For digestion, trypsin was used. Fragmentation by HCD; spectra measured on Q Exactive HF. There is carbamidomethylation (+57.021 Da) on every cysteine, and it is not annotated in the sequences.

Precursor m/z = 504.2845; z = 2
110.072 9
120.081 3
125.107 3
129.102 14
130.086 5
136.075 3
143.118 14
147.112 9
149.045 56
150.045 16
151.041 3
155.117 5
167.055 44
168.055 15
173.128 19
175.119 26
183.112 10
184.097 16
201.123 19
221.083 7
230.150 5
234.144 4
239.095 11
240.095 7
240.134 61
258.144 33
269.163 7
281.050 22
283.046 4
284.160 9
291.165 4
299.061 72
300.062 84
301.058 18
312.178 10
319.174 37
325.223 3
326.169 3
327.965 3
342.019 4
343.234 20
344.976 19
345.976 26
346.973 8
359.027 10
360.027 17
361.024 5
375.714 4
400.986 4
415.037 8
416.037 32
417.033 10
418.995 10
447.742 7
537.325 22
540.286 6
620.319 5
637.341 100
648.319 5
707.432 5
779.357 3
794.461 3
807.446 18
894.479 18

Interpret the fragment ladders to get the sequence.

Precursor neutral mass is 1006.554 Da (m/z 504.2845, charge state 2+).

y series (read from the C-terminus; start 19.018, water plus a proton):
y1 175.119: +156.101 = R
y2 312.178: +137.059 = H
y ion 540.286: +228.108 = a gap, perhaps D + L/I, or E + V, or M + P
y ion 637.341: +97.055 = P
y ion 807.446: +170.105 = a gap, perhaps A + V, or G + L/I
y ion 894.479: +87.033 = S
Gap between the last y ion and the whole peptide (MH+): 113.08 = L/I

b ladder, read from the N-terminal end, beginning with a proton (1.007):
b2 201.123: +200.116 = a gap, perhaps L/I + S, or T + V
b3 258.144: +57.021 = G

Across the two ladders, b 258.144 to the complement of y 637.341: 113.08 = L/I

That gives LSGLP(228.108 Da)HR; these steps do not settle the rest. L = Leu or Ile.

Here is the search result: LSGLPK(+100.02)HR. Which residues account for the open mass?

Gap 228.108 -> K(+100.02) (228.111)
Calculated mass 1006.556 Da; observed 1006.554 Da.

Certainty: 99%
Annotation: 110.072 (imm. H) | 173.128 (a2+) | 175.119 (y1+) | 183.112 (b2-H2O+) | 201.123 (b2+) | 230.150 (a3+) | 240.134 (b3-H2O+) | 258.144 (b3+) | 312.178 (y2+) | 319.174 (y4++) | 375.714 (y5++) | 447.742 (y7++) | 540.286 (y3+) | 620.319 (y4-NH3+) | 637.341 (y4+) | 807.446 (y6+) | 894.479 (y7+)